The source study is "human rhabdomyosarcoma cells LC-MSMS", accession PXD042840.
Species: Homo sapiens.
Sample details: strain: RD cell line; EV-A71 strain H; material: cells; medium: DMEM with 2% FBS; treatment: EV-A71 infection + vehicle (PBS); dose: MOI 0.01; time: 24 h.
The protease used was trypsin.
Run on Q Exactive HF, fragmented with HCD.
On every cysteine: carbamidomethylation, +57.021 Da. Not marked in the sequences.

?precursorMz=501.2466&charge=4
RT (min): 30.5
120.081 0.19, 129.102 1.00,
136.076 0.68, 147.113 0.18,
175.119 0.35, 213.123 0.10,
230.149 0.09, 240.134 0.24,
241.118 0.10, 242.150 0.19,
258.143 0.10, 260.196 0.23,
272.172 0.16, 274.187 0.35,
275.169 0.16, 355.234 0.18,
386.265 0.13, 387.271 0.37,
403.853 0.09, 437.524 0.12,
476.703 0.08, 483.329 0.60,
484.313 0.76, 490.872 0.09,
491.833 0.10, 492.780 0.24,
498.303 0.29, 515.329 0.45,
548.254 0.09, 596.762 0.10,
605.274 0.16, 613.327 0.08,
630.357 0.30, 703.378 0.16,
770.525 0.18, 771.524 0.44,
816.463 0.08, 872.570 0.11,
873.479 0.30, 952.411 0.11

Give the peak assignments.
136.076 [immonium Y]; 515.329 [y4]; 387.271 [y3]; 274.187 [y2]; 175.119 [y1]; 630.357 [y5]; 498.303 [y4-NH3]; 240.134 [b2-H2O]; 120.081 [immonium F]; 242.150 [internal QL]; 605.274 [b10²⁺]; 258.143 [b2]; 596.762 [b10-NH3²⁺]; 241.118 [b2-NH3]; 548.254 [b9²⁺]; 403.853 [b10³⁺]; 230.149 [a2]; 613.327 [y5-NH3]

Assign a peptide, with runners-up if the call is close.
1. KEPFFHGHDNYDQLVR	confident, 99%
Another precursor seems to contribute: KGIWLEAGK, 2+, precursor 501.29. Ions: 147.113 [y1]; 275.169 [y3]; 703.378 [y6]; 816.463 [y7]; 873.479 [y8]